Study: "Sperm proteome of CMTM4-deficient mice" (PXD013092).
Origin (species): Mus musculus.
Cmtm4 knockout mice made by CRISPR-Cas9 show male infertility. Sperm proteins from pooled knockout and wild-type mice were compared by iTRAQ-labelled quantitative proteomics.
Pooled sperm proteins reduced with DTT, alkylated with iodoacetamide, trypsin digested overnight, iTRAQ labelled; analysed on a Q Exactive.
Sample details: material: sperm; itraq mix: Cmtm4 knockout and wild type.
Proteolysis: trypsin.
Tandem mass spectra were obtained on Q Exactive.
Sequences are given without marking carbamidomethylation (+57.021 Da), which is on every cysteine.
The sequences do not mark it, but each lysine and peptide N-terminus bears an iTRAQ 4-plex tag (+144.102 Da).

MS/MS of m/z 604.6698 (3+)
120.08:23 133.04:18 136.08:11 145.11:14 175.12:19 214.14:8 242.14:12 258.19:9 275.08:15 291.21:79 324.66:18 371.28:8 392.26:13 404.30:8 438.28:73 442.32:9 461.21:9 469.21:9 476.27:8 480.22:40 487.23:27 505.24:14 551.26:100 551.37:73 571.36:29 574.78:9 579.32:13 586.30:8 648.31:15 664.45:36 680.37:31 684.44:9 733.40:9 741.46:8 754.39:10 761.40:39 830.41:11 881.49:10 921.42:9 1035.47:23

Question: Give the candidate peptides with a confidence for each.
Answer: GYDAPLCNLILFK
Chance of being right: 99%

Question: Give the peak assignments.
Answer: 120.08: imm(F), 133.04: imm(C(cam)), 136.08: imm(Y), 145.11: intact tag, 275.08: CN internal, 291.21: y1, 438.28: y2, 480.22: b3, 551.26: b4, 551.37: y3, 648.31: b5, 664.45: y4, 733.40: a6, 761.40: b6, 921.42: b7, 1035.47: b8

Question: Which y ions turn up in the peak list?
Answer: y1, y2, y3 and y4.

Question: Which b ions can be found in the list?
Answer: b3, b4, b5, b6, b7 and b8.